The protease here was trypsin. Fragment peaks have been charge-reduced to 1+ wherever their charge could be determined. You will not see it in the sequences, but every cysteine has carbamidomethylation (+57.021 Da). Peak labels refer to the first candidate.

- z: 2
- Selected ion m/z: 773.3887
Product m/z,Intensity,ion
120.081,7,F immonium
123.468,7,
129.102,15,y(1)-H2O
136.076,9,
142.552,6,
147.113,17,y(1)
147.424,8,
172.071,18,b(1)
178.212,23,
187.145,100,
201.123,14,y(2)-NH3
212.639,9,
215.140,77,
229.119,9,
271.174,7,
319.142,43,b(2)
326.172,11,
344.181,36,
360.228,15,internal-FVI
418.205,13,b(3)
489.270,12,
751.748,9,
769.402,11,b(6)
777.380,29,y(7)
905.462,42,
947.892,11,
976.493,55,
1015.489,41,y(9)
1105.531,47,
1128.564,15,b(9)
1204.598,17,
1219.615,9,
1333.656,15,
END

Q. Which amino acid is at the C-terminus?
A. K, lysine.

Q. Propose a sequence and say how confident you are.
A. (+43.01)-QFVIHTPDFEAAK
Confidence in the match: 0.90

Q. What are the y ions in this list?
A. y1, y7 and y9.

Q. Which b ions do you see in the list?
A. b1, b2, b3, b6 and b9.

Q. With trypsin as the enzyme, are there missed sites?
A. The peptide contains none.